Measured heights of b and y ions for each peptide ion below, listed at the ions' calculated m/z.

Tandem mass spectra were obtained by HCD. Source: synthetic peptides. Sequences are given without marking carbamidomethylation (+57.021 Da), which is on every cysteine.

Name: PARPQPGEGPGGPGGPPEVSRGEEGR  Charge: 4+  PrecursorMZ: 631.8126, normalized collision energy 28
169.097 : 24 (b_2)
175.119 : 9 (y_1)
232.140 : 47 (y_2)
275.658 : 28 (b_5++)
297.154 : 33 (y_8+++)
324.185 : 8 (b_6++)
325.198 : 76 (b_3)
352.696 : 48 (b_7++)
361.183 : 12 (y_3)
404.870 : 40 (y_11+++)
417.217 : 99 (b_8++)
445.228 : 25 (y_8++)
445.728 : 200 (b_9++)
475.236 : 575 (y_14+++)
494.243 : 198 (y_15+++)
494.254 : 198 (b_10++)
513.250 : 13 (y_16+++)
522.765 : 162 (b_11++)
545.601 : 659 (y_17+++)
547.247 : 18 (y_5)
550.310 : 207 (b_5)
551.275 : 377 (b_12++)
558.276 : 42 (y_10++)
564.608 : 418 (y_18+++)
599.802 : 24 (b_13++)
606.802 : 228 (y_11++)
607.622 : 20 (y_19+++)
626.629 : 42 (y_20+++)
628.313 : 68 (b_14++)
635.313 : 126 (y_12++)
656.823 : 73 (b_15++)
658.980 : 219 (y_21+++)
663.823 : 230 (y_13++)
703.348 : 11 (y_6)
704.384 : 50 (b_7)
712.350 : 999 (y_14++)
734.017 : 16 (y_23+++)
740.861 : 239 (y_15++)
769.371 : 278 (y_16++)
786.051 : 18 (y_24+++)
809.730 : 25 (y_25+++)
817.898 : 204 (y_17++)
818.397 : 190 (b_18++)
833.426 : 269 (b_8)
846.408 : 185 (y_18++)
890.448 : 300 (b_9)
910.930 : 19 (y_19++)
911.448 : 17 (b_20++)
939.440 : 24 (y_20++)
987.967 : 21 (y_21++)
1044.522 : 48 (b_11)
1101.544 : 130 (b_12)

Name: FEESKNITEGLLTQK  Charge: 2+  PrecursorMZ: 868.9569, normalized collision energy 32
147.113 : 308 (y_1)
275.171 : 340 (y_2)
277.118 : 999 (b_2)
376.219 : 987 (y_3)
406.161 : 365 (b_3)
489.303 : 430 (y_4)
493.193 : 199 (b_4)
539.756 : 19 (b_9++)
568.267 : 164 (b_10++)
602.387 : 115 (y_5)
621.288 : 158 (b_5)
622.864 : 153 (y_11++)
624.809 : 47 (b_11++)
659.409 : 549 (y_6)
666.380 : 183 (y_12++)
681.351 : 18 (b_12++)
730.901 : 222 (y_13++)
731.875 : 46 (b_13++)
735.331 : 383 (b_6)
788.451 : 301 (y_7)
795.423 : 153 (y_14++)
795.904 : 35 (b_14++)
848.415 : 281 (b_7)
889.499 : 939 (y_8)
949.463 : 81 (b_8)
1002.583 : 437 (y_9)
1078.505 : 85 (b_9)
1116.626 : 812 (y_10)
1135.527 : 172 (b_10)
1244.721 : 188 (y_11)
1248.611 : 193 (b_11)
1331.753 : 180 (y_12)
1361.695 : 73 (b_12)
1460.796 : 104 (y_13)
1462.742 : 56 (b_13)
1590.801 : 29 (b_14)

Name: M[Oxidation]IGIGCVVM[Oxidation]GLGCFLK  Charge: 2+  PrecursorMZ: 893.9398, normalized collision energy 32
147.113 : 191 (y_1)
260.197 : 142 (y_2)
261.127 : 999 (b_2)
318.148 : 929 (b_3)
407.265 : 127 (y_3)
431.232 : 155 (b_4)
488.254 : 100 (b_5)
567.296 : 70 (y_4)
624.317 : 437 (y_5)
737.401 : 105 (y_6)
747.353 : 92 (b_7)
794.423 : 536 (y_7)
846.421 : 62 (b_8)
941.458 : 410 (y_8)
1040.527 : 410 (y_9)
1139.595 : 147 (y_10)
1299.626 : 156 (y_11)
1356.647 : 514 (y_12)
1469.731 : 69 (y_13)
1526.753 : 166 (y_14)

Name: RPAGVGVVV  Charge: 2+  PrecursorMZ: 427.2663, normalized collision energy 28
118.086 : 178 (y_1)
217.155 : 219 (y_2)
241.148 : 1 (b_5++)
254.161 : 3 (b_2)
269.658 : 34 (b_6++)
319.193 : 97 (b_7++)
325.198 : 3 (b_3)
368.727 : 18 (b_8++)
382.220 : 7 (b_4)
481.288 : 27 (b_5)
538.310 : 278 (b_6)
637.378 : 999 (b_7)
736.446 : 339 (b_8)

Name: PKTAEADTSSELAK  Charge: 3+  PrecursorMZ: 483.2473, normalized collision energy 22
147.113 : 70 (y_1)
218.150 : 82 (y_2)
226.155 : 79 (b_2)
264.145 : 35 (b_5++)
274.158 : 34 (y_5++)
299.663 : 178 (b_6++)
317.674 : 109 (y_6++)
327.203 : 6 (b_3)
331.234 : 68 (y_3)
357.177 : 732 (b_7++)
368.198 : 278 (y_7++)
398.240 : 23 (b_4)
407.701 : 413 (b_8++)
425.711 : 71 (y_8++)
451.217 : 99 (b_9++)
460.277 : 99 (y_4)
461.230 : 22 (y_9++)
494.733 : 12 (b_10++)
525.751 : 8 (y_10++)
527.282 : 120 (b_5)
547.309 : 566 (y_5)
559.254 : 53 (b_11++)
598.320 : 195 (b_6)
611.794 : 11 (y_12++)
615.796 : 56 (b_12++)
634.341 : 999 (y_6)
651.315 : 30 (b_13++)
675.841 : 47 (y_13++)
713.346 : 268 (b_7)
735.388 : 526 (y_7)
814.394 : 82 (b_8)
850.415 : 246 (y_8)
901.426 : 18 (b_9)
921.452 : 51 (y_9)
1050.495 : 7 (y_10)

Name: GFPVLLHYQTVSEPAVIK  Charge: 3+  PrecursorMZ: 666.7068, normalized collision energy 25
147.113 : 92 (y_1)
205.097 : 175 (b_2)
260.197 : 43 (y_2)
302.150 : 41 (b_3)
514.302 : 39 (b_5)
527.355 : 146 (y_5)
536.306 : 32 (y_10++)
617.838 : 29 (y_11++)
656.398 : 47 (y_6)
686.367 : 100 (y_12++)
742.909 : 113 (y_13++)
743.430 : 366 (y_7)
764.445 : 98 (b_7)
799.451 : 430 (y_14++)
842.498 : 75 (y_8)
848.985 : 171 (y_15++)
897.512 : 999 (y_16++)
943.546 : 251 (y_9)
1071.604 : 26 (y_10)
1156.615 : 34 (b_10)
1234.668 : 45 (y_11)

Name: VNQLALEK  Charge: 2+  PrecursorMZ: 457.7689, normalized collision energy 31
147.113 : 321 (y_1)
214.119 : 428 (b_2)
276.155 : 400 (y_2)
342.177 : 125 (b_3)
351.213 : 12 (y_6++)
389.239 : 534 (y_3)
408.235 : 40 (y_7++)
455.261 : 24 (b_4)
460.277 : 999 (y_4)
526.298 : 7 (b_5)
573.361 : 745 (y_5)
701.419 : 522 (y_6)
815.462 : 939 (y_7)

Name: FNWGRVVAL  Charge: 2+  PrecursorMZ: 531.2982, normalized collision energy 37
132.102 : 410 (y_1)
203.139 : 279 (y_2)
262.119 : 300 (b_2)
302.207 : 12 (y_3)
331.164 : 42 (b_5++)
380.698 : 11 (b_6++)
448.198 : 15 (b_3)
557.377 : 40 (y_5)
614.398 : 652 (y_6)
661.320 : 277 (b_5)
760.389 : 190 (b_6)
800.478 : 999 (y_7)
859.457 : 115 (b_7)
914.521 : 326 (y_8)
930.494 : 71 (b_8)